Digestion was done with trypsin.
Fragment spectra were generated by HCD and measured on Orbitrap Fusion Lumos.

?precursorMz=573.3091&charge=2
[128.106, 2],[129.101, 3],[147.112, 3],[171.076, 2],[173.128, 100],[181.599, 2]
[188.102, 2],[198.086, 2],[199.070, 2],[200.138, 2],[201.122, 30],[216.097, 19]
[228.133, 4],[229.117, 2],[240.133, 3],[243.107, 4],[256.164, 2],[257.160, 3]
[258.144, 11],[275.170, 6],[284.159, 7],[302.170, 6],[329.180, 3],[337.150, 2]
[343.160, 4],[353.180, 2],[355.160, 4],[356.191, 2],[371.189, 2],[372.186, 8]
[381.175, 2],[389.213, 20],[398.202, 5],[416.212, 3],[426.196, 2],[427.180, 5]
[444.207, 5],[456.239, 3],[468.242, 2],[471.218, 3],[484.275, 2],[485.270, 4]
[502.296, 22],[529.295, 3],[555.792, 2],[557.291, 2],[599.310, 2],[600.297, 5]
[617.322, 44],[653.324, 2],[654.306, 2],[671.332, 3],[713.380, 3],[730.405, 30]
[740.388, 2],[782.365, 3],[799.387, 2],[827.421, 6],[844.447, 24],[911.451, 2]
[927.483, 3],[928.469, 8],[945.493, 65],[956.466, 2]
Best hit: SITNIDLNQK
Probability correct: 99%
PTMs: none
Calculated mass: 1144.6088 Da
Error: -4.5 ppm
Matched intensity: 89%
Bonds covered: 8 of 9
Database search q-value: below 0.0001
Residues whose order the peaks leave open: S1-I2
Ions assigned:
129.101 y1-H2O+
147.112 y1+
173.128 a2+
188.102 int. TN-CO
198.086 int. TN-H2O
200.138 int. NI-CO
201.122 b2+
216.097 int. TN
228.133 int. NI
229.117 int. ID
243.107 int. NQ
257.160 y2-H2O+
258.144 y2-NH3+
275.170 y2+
284.159 b3-H2O+
302.170 b3+
329.180 int. ITN
343.160 int. NID
356.191 int. LNQ
372.186 y3-NH3+
389.213 y3+
398.202 b4-H2O+
416.212 b4+
444.207 int. TNID
471.218 int. DLNQ
485.270 y4-NH3+
502.296 y4+
529.295 b5+
599.310 y5-H2O+
600.297 y5-NH3+
617.322 y5+
713.380 y6-NH3+
730.405 y6+
827.421 y7-NH3+
844.447 y7+
927.483 y8-H2O+
928.469 y8-NH3+
945.493 y8+